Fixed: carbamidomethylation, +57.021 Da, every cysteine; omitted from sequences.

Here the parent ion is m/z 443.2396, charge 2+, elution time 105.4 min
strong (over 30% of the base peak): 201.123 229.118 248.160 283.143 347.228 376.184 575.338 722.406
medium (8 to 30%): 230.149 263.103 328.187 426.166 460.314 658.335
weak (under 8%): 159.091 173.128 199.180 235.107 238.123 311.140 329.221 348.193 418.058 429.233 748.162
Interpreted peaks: y2 (248.160), a2 (283.143), y5 (575.338), y3 (347.228), int VT (201.123), y6 (722.406), int DI (229.118), int FDI (376.184), y4 (460.314), y2-H2O (230.149), int FD (263.103), int DIV (328.187), b3 (426.166), b2 (311.140), int DIVT (429.233), int FD-CO (235.107), int VT-CO (173.128), y3-H2O (329.221)
Top candidate: YFDIVTK
Probability: 0.99
Next best: nothing close
Mods: none; Formula: C43H64N8O12; Explained intensity: 94%; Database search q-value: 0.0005; Observed mass: 884.465 Da

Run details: Sample details: organism: Trichodesmium; material: colonies of mixed morphology; setting: open ocean surface, subtropical Atlantic; extract: SDS protein extract, tryptic digest. The proteins had been digested by trypsin. Measured on Q Exactive HF.